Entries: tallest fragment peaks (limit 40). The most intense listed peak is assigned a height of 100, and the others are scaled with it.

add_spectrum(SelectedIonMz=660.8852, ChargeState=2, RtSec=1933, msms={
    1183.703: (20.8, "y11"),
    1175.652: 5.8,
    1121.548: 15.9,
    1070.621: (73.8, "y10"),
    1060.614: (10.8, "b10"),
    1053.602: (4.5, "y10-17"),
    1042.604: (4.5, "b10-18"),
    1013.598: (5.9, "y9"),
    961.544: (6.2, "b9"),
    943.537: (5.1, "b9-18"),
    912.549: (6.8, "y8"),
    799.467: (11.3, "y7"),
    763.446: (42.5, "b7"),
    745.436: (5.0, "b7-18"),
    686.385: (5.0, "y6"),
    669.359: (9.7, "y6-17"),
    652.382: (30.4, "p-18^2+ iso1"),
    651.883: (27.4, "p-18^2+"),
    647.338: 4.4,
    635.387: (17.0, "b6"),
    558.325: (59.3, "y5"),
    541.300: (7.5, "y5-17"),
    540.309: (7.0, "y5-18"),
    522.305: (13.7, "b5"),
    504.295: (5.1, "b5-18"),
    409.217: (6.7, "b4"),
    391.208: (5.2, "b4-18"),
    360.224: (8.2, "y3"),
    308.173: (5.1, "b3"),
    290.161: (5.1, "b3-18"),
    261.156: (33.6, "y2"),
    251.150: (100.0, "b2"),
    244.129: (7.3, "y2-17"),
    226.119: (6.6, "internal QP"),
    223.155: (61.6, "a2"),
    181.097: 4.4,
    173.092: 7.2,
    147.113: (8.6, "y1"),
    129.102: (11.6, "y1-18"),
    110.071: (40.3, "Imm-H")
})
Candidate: HLGTLLQPTVNK
Confidence in the match: 0.99
PTMs: none | Formula: C59H101N17O17 | Precursor error: -0.2 ppm | Residues whose order the peaks leave open: P8-T9

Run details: Sample details: run type: standard. Precursor fragmentation: HCD. Origin: chemical peptide synthesis.